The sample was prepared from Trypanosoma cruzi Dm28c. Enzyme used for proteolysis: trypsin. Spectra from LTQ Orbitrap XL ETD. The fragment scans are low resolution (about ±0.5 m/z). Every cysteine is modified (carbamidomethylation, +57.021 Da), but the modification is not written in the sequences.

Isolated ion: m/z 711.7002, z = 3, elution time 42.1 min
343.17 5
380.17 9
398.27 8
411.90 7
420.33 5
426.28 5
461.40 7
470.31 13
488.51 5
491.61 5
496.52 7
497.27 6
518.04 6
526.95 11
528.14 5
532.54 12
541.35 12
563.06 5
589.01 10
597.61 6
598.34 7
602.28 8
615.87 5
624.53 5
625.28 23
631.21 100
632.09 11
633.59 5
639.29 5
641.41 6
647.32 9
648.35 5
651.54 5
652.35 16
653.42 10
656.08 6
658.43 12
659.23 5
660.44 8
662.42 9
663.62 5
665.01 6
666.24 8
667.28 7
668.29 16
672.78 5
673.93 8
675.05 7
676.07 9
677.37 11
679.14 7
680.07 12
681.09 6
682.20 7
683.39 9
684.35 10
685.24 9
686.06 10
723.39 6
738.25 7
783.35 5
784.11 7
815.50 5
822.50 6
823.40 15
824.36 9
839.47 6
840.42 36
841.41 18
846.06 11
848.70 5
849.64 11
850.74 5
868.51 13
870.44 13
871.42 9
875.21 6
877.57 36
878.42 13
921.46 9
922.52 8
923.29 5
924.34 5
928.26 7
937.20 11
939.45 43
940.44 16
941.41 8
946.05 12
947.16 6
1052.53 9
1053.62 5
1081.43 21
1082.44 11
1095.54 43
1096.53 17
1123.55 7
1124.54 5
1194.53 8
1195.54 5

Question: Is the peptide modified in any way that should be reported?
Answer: No, there is none to report.

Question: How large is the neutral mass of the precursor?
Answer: The value is 2132.079 Da, the product of (m/z − 1.00728) and 3.

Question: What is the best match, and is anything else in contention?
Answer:
  LEHGMVNASAAIVQSNLHGGK - 99%

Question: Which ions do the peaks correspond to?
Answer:
380.17: b3
398.27: y4
470.31: b9(2+) or y9(2+)
526.95: y10(2+)
541.35: b11(2+)
589.01: b12-H2O(2+) or y12-H2O(2+)
625.28: y6
631.21: y19(3+)
641.41: y13(2+)
647.32: b13(2+)
783.35: y16(2+)
823.40: y8-NH3
824.36: y8-NH3 13C
840.42: y8
841.41: y8 13C
868.51: b17(2+) or y18-H2O(2+)
877.57: y18(2+)
921.46: y9-H2O or b9-H2O
937.20: b18(2+) or y19-H2O(2+)
939.45: y9
940.44: y9 13C
946.05: y19(2+)
1052.53: y10
1053.62: y10 13C
1081.43: b11
1082.44: b11 13C
1123.55: y11
1124.54: y11 13C
1194.53: b12 or y12

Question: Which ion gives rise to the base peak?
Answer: Identity of m/z 631.21: y19(3+) - the last 19 residues (HGMVNASAAIVQSNLHGGK), charge 3+.

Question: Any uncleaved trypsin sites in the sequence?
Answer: It has none.

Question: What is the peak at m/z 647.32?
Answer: What appears at m/z 647.32 is b13(2+), namely the first 13 residues (LEHGMVNASAAIV), charge 2+.